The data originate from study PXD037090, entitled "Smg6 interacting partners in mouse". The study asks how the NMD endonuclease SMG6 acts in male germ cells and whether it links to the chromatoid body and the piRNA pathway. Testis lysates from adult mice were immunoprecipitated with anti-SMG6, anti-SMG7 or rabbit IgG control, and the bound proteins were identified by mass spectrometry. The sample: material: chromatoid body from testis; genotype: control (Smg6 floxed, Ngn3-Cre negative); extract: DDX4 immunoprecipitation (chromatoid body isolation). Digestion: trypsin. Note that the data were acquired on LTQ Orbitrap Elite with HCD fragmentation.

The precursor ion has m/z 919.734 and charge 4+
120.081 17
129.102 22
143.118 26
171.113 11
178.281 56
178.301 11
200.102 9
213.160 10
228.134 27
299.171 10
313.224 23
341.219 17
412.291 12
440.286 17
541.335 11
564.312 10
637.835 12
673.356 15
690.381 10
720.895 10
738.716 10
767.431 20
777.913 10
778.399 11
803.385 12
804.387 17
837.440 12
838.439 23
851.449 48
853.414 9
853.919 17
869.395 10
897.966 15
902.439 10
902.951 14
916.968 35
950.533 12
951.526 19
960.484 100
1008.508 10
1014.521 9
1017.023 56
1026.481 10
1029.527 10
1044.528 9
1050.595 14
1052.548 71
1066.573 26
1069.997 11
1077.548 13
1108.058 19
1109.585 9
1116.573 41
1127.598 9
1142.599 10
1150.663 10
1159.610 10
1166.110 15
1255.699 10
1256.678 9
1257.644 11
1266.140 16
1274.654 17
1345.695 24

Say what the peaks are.
767.431 → y6+
1029.527 → y8+ +FD
1142.599 → y9+ +L
1255.699 → y10+ +L
720.895 → y12++ +GQ
777.913 → y13++ +N
851.449 → y14++ +F
916.968 → y15++ +M
960.484 → y16++ +S
1017.023 → y17++ +I
1052.548 → y18++ +A
1116.573 → y19++ +Q
1166.110 → y20++ +V
1266.140 → y22++ +EA
171.113 → b2+ +GI
228.134 → b3+ +G
341.219 → b4+ +I
440.286 → b5+ +V
541.335 → b6+ +T
1274.654 → b12+
1345.695 → b13+ +A
129.102 → y1-H2O+
1008.508 → y17-NH3++
1108.058 → y19-NH3++
1014.521 → b10-H2O+
1127.598 → b11-H2O+
1257.644 → b12-NH3+
143.118 → a2+
313.224 → a4+
412.291 → a5+
200.102 → internal QA
213.160 → internal IV
299.171 → internal AVQ
120.081 → Imm-F

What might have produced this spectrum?
GIGIVTFEQSIEAVQAISMFNGQLLFDRPMHVK
ID confidence: confident
Runners-up: nothing close

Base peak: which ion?
The identity of the m/z 960.484 peak is y16++: the last 16 residues (SMFNGQLLFDRPMHVK), charge 2+.